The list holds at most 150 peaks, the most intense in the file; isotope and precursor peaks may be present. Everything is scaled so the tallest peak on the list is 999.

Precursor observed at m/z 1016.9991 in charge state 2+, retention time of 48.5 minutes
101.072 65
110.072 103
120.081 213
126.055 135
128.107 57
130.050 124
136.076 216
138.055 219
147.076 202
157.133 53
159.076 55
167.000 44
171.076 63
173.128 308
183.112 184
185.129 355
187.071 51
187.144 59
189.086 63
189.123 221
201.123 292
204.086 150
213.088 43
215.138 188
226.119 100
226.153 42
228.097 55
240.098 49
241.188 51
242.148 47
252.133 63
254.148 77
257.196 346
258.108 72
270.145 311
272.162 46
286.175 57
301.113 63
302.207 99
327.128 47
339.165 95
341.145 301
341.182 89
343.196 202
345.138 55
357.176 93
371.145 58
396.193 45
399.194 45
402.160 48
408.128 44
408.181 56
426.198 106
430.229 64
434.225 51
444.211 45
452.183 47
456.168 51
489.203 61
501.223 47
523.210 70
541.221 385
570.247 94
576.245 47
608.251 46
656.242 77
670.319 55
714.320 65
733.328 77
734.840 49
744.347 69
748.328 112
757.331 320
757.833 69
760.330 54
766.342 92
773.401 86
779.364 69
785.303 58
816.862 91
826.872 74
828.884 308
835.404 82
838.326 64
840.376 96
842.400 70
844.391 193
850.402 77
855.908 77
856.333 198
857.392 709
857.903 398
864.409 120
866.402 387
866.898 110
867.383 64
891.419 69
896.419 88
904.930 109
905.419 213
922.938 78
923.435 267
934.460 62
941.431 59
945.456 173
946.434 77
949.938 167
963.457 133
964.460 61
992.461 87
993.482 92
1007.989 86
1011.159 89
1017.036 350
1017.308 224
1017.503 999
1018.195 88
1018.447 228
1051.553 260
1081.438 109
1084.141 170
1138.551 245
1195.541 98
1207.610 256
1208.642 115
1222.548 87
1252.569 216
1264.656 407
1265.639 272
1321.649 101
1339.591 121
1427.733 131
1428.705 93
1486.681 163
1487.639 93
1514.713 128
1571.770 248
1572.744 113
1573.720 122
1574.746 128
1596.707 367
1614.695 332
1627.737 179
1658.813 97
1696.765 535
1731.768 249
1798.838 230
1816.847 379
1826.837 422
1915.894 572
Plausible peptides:
1. VTSSSGSYGGVRGGSFSGTLAV: 0.99
Error: -1.2 ppm | Share of listed intensity explained: 33% | Protein's organism: Mus musculus | Measured neutral mass: 2031.984 Da
Labelled peaks: 189.123 is y2, 302.207 is y3, 1051.553 is y11, 1264.656 is y14, 1427.733 is y15, 1571.770 is y17, 1658.813 is y18, 201.123 is b2, 1138.551 is b12, 1252.569 is b14, 670.319 is b15++, 1486.681 is b16, 1573.720 is b17, 1731.768 is b19, 866.402 is b19++, 922.938 is b20++, 1915.894 is b21, 864.409 is y19-H2O++, 183.112 is b2-H2O, 270.145 is b3-H2O, 357.176 is b4-H2O, 444.211 is b5-H2O, 501.223 is b6-H2O, 734.840 is b16-H2O++, 857.392 is b19-H2O++, 1826.837 is b20-H2O, 949.938 is b21-NH3++, 173.128 is a2, 1007.989 is precursor-H2O++, 254.148 is internal GTL-H2O, 272.162 is internal GTL, 286.175 is internal TLA, 343.196 is internal GTLA, 120.081 is immonium F, 136.076 is immonium Y, 866.898 is b19++ isotope

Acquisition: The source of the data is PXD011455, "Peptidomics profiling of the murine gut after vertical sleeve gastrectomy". Sample: Mus musculus. The sample: extract: 80% acetonitrile supernatant, HLB solid phase extraction, reduced and alkylated peptides. Undigested sample; no protease applied. The peptides were measured on Q Exactive.